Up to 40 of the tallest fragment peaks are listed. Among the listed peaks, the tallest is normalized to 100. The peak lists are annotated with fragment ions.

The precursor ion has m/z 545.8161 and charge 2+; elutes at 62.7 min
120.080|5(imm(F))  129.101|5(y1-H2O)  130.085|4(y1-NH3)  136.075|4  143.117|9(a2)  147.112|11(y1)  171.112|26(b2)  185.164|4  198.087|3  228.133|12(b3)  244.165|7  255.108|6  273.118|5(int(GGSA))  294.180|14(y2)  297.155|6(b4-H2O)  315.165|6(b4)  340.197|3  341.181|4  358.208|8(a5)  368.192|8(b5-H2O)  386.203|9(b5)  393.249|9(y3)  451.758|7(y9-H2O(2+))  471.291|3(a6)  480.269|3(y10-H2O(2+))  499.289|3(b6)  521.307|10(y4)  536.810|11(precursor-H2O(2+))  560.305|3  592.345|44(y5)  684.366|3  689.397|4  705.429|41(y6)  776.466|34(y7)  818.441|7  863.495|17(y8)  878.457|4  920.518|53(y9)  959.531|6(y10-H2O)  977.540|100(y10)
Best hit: LGGSALAQVFK
Estimated confidence: near certain, 99%
Molecular formula: C50H83N13O14
Calculated mass: 1089.6182 Da
Precursor error: -0.5 ppm
Intensity explained: 90%
Precursor neutral mass: 1089.618 Da
Order not fixed by the main ion series: none

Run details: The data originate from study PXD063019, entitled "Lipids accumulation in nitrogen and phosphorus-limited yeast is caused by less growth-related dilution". The study's record names Yarrowia lipolytica and Rhodotorula toruloides. Experimental condition: strain: IFO0880; material: cells; method: label-free data-dependent acquisition, Orbitrap Fusion Lumos. The protease here was trypsin. MS/MS fragmentation: HCD.